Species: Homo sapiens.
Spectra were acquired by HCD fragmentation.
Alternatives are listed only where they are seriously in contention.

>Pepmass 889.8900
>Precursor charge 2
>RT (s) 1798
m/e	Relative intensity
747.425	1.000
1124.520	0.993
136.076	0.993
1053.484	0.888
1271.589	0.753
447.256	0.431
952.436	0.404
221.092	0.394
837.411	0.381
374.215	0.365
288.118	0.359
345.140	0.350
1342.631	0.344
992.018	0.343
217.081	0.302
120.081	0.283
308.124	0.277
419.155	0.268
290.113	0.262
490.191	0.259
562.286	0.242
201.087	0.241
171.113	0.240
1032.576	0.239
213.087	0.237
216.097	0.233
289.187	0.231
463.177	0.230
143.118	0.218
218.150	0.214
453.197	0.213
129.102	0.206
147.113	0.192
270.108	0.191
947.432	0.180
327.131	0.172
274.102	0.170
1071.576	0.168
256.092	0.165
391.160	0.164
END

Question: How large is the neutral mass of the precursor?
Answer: With 1.00728 as the proton mass, (m/z − 1.00728) × 2 = 1777.765 Da.

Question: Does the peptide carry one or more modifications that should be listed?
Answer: No, none.

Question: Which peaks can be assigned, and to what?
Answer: 147.113 y1 | 218.150 y2 | 289.187 y3 | 447.256 y5 | 562.286 y6 | 837.411 y8 | 952.436 y9 | 1053.484 y10 | 1124.520 y11 | 1271.589 y12 | 1342.631 y13 | 221.092 b2 | 308.124 b3 | 129.102 y1-H2O | 290.113 b3-H2O | 419.155 b4-H2O | 490.191 b5-H2O | 201.087 int(EA) | 217.081 int(SE) | 256.092 int(GSE-H2O) | 270.108 int(SEA-H2O) | 274.102 int(GSE) | 288.118 int(SEA) | 345.140 int(GSEA) | 391.160 int(DFQ) | 120.081 imm F | 136.076 imm Y

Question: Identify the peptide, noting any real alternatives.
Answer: YGSEAFATDFQDSAAAK (prob. 0.90)

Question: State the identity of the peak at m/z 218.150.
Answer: m/z 218.150 represents y2, namely the last 2 residues (AK), charge 1+.

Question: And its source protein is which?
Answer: Alpha-1-antichymotrypsin (SERPINA3, P01011), residues 161 to 177.

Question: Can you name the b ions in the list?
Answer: b2 and b3.